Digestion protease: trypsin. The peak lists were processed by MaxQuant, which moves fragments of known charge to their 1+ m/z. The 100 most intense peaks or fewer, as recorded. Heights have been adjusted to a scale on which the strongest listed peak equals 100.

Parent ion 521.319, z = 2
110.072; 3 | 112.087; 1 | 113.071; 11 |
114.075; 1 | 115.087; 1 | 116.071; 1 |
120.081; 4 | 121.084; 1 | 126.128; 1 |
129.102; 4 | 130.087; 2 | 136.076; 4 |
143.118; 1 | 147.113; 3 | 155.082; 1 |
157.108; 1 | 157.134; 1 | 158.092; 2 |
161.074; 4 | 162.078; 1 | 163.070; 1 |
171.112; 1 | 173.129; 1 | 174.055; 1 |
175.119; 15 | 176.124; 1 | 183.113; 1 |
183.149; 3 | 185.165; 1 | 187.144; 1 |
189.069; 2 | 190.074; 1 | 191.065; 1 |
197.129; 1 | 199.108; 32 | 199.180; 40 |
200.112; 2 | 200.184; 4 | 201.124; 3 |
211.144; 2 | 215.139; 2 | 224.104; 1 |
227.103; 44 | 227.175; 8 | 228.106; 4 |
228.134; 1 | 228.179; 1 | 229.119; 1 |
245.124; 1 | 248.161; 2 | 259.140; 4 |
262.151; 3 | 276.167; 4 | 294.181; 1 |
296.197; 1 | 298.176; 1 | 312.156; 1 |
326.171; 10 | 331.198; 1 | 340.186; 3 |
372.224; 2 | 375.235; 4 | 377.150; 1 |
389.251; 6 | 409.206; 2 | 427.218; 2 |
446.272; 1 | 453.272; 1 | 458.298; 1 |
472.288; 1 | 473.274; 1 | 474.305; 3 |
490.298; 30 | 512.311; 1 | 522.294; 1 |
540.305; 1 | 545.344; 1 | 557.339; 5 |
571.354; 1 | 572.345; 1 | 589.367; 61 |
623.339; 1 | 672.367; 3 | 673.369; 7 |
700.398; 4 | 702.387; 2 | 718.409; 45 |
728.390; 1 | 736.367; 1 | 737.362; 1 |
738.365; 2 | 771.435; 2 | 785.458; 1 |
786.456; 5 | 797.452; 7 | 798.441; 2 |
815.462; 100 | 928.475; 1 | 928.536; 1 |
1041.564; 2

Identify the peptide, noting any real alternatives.
LLPEVTLTR (almost certain, 99%)

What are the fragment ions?
ion	m/z
R-NH3 immonium	112.09
y1-H2O	157.11
y1-NH3	158.09
VT-CO internal	173.13
y1	175.12
y1 M+1	176.12
VT-H2O internal	183.11
LP-CO internal	183.15
TL-CO internal	187.14
TL-H2O internal	197.13
PE-CO internal	199.11
a2	199.18
PE-CO internal M+1	200.11
a2 M+1	200.18
VT internal	201.12
LP internal	211.14
TL internal	215.14
PE internal	227.10
b2	227.18
PE internal M+1	228.11
b2 M+1	228.18
EV internal	229.12
y2-NH3	259.14
y2	276.17
PEV internal	326.17
LPE internal	340.19
y3-NH3	372.22
y3	389.25
PEVT internal	427.22
b4	453.27
y4-H2O	472.29
y4-NH3	473.27
y4	490.30
p-H2O++	512.31
PEVTL internal	540.31
y5-H2O	571.35
y5-NH3	572.35
y5	589.37
y6-H2O	700.40
y6	718.41
y7-H2O	797.45
y7-NH3	798.44
y7	815.46

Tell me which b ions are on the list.
b2 and b4.

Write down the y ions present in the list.
y1, y2, y3, y4, y5, y6 and y7.

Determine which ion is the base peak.
The peak at m/z 815.462 is the ion y7, which here means the last 7 residues (PEVTLTR), charge 1+.

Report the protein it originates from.
DNA-directed RNA polymerases I and III subunit RPAC1 (SFRICE_000190, A0A2H1W3G1, Spodoptera frugiperda), residues 227 to 235 (other genes whose proteins hold it: 1).